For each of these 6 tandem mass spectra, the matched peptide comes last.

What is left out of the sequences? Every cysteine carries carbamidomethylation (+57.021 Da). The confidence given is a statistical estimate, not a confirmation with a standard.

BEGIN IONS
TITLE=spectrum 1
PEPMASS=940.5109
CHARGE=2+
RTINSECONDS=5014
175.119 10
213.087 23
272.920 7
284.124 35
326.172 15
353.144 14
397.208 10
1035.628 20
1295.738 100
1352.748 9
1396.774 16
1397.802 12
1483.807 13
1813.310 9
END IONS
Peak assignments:
175.119,y1 +R
1035.628,y9
1295.738,y11 +PY
1396.774,y12 +T
1483.807,y13 +S
326.172,b3 +LPD
397.208,b4 +A
213.087,internal-PD
284.124,internal-PDA
Assignment: LPDASTPYTSTIVFLVR
Match probability: 90%

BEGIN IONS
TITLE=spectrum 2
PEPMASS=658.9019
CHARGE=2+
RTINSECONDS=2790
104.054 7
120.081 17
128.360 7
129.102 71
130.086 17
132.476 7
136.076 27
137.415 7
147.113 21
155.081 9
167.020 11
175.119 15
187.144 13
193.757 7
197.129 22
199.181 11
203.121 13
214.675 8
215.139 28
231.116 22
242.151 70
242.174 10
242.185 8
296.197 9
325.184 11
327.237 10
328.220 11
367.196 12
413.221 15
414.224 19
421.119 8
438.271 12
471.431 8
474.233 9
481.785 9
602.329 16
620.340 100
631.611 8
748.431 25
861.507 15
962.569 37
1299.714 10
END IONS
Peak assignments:
147.113,y1 +K
367.196,y3 +GY
620.340,y6 +PGV
748.431,y7 +K
861.507,y8 +L
962.569,y9 +T
481.785,y9++
242.151,b3 +AGL
129.102,y1-H2O
130.086,y1-NH3
438.271,b5-H2O
155.081,internal-PG
187.144,internal-IT-CO
197.129,internal-IT-H2O
215.139,internal-IT
242.185,internal-LK
328.220,internal-LIT
474.233,internal-PGVGY
136.076,immonium Y
Assignment: AGLITLKPGVGYK
Match probability: 99%

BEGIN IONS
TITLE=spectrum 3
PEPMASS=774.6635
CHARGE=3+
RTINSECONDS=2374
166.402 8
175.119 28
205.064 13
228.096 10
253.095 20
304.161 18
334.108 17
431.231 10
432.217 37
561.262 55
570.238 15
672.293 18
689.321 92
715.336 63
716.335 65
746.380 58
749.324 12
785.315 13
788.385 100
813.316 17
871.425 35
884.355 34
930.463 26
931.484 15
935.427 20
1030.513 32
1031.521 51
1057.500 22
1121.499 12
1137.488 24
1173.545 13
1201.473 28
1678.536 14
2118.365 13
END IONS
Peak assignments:
175.119,y1 +R
304.161,y2 +E
432.217,y3 +Q
561.262,y4 +E
689.321,y5 +Q
788.385,y6 +V
935.427,y7 +M[+15.9949]
1121.499,y8 +W
205.064,b2 +M[+15.9949]G
334.108,b3 +E
570.238,b5 +VH
813.316,b8 +DGA
884.355,b9 +A
1201.473,b12 +TTD
672.293,y5-NH3
871.425,y7-CH4SO
1057.500,y8-CH4SO
749.324,b8-CH4SO
253.095,internal-HD
Assignment: M[+15.9949]GEVHDGAATTDWM[+15.9949]VQEQER
Match probability: 99%

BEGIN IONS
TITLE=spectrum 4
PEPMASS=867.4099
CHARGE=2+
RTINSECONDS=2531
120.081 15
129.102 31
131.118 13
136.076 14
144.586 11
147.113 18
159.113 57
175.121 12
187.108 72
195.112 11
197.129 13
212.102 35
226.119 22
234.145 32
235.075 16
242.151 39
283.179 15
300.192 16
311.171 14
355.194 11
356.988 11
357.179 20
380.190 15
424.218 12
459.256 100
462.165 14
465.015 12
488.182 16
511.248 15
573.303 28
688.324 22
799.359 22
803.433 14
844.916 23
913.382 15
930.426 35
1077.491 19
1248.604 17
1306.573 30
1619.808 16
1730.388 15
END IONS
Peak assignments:
147.113,y1 +K
234.145,y2 +S
459.256,y4 +PQ
573.303,y5 +N
688.324,y6 +D
930.426,y8 +NQ
1077.491,y9 +F
1306.573,y11 +DN
187.108,b2 +SV
300.192,b3 +L
129.102,y1-H2O
799.359,y7-NH3
159.113,a2
212.102,internal-NP
226.119,internal-PQ
242.151,internal-LQ
357.179,internal-LQD
120.081,immonium F
Assignment: SVLQDNFNQDNPQSK
Match probability: 99%

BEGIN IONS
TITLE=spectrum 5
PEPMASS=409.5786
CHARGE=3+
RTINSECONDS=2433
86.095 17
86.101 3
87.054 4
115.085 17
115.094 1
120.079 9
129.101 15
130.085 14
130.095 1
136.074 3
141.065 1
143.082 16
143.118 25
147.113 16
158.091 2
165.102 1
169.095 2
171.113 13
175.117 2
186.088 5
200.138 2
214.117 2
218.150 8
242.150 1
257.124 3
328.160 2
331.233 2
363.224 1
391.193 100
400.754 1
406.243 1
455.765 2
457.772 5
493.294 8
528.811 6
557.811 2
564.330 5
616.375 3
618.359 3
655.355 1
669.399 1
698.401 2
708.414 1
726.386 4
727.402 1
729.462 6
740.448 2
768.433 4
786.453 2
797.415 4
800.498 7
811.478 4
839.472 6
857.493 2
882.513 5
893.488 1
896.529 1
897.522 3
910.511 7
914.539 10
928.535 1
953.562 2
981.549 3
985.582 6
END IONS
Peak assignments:
147.113,y1 +K
218.150,y2 +A
331.233,y3 +L
616.375,y5 +RE
729.462,y6 +L
800.498,y7 +A
400.754,y7++
914.539,y8 +N
457.772,y8++
985.582,y9 +A
493.294,y9++
528.811,y10++ +A
564.330,y11++ +A
171.113,b2 +VA
242.150,b3 +A
129.101,y1-H2O
130.085,y1-NH3
200.138,y2-H2O
896.529,y8-H2O
897.522,y8-NH3
143.118,a2
214.117,internal-AAA
257.124,internal-AAN
328.160,internal-AAAN
86.095,immonium L/I
87.054,immonium N
Assignment: VAAANALRELAK
Match probability: 99%

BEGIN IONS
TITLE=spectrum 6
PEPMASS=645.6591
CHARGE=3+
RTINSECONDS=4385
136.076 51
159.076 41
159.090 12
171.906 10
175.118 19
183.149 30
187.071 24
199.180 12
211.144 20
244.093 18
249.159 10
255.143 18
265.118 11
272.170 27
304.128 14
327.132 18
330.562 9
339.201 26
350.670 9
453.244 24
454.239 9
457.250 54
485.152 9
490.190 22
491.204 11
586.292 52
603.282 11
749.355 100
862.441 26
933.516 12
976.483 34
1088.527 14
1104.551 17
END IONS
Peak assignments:
175.118,y1 +R
272.170,y2 +P
457.250,y4 +GQ
586.292,y5 +E
749.355,y6 +Y
862.441,y7 +L
976.483,y8 +N
1104.551,y9 +Q
187.071,b2 +DA
244.093,b3 +G
255.143,y2-NH3
327.132,b4-H2O
490.190,b5-H2O
603.282,b6-H2O
159.076,a2
183.149,internal-IP-CO
211.144,internal-IP
265.118,internal-TY
339.201,internal-PLQ
453.244,internal-PLQN
136.076,immonium Y
Assignment: DAGTYIPLQNLYEGQPR
Match probability: 99%

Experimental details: The sample was digested using trypsin. MS2 spectra: HCD, acquired on Q Exactive.